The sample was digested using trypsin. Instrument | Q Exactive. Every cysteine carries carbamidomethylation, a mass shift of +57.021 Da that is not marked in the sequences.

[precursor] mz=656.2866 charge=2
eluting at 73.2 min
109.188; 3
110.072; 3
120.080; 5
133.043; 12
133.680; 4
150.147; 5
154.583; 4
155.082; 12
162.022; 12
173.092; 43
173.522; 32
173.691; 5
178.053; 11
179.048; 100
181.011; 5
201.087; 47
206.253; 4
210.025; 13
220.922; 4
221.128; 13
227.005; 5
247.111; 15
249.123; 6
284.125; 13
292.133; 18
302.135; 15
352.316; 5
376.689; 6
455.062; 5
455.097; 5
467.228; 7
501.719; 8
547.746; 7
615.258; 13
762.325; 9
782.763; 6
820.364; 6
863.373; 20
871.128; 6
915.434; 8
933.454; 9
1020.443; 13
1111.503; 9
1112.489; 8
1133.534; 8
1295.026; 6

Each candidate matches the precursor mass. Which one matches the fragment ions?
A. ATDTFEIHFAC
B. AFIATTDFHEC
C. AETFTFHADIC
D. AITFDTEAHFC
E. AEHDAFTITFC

Choice C (AETFTFHADIC). Count of matched b and y ions: 4 for A, 2 for B, 9 for C, 2 for D and 4 for E.

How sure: 0.99
Assigned peaks:
m/z 179.048: y1
m/z 292.133: y2
m/z 615.258: y5
m/z 762.325: y6
m/z 863.373: y7
m/z 201.087: b2
m/z 302.135: b3
m/z 1020.443: b9
m/z 1133.534: b10
m/z 284.125: b3-H2O
m/z 501.719: b9-H2O++
m/z 173.092: a2
m/z 221.128: int TF-CO
m/z 249.123: int TF
m/z 110.072: immonium H
m/z 120.080: immonium F
m/z 133.043: immonium C(cam)